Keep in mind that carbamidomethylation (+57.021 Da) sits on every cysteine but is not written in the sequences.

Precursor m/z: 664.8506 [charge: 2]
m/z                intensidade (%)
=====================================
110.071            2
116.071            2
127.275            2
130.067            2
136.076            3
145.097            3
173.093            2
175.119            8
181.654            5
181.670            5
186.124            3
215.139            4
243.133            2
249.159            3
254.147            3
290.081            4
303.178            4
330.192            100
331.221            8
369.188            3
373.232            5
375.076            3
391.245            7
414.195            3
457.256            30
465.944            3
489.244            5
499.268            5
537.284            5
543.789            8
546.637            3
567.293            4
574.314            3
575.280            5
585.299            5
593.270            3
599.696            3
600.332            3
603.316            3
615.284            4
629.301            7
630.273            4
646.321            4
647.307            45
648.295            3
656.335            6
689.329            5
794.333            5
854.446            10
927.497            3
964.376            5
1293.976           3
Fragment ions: y1 = 175.119 | y2 = 331.221 | y4 = 575.280 | y10++ = 543.789 | b2 = 243.133 | b4 = 414.195 | y5-NH3 = 615.284 | a2 = 215.139 | parent-NH3++ = 656.335
Putative IDs: {"LEGNIAVGEDRR": "90%"}
Formula: C54H93N19O20 | Calculated mass: 1327.6844 Da | Precursor mass error: +1.7 ppm | Backbone bonds with an ion: 5 of 11 | Protein: Conserved protein (Rv1191, O05293) | Taxon: Mycobacterium tuberculosis | Neutral mass: 1327.687 Da | Residues whose order the peaks leave open: L1-E2, G3-N4, I5-G8, E9-D10

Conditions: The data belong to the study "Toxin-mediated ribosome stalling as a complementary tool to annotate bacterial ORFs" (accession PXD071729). This sample is of Mycobacterium tuberculosis H37Rv origin. The protease here was trypsin. Data acquired on Orbitrap Eclipse.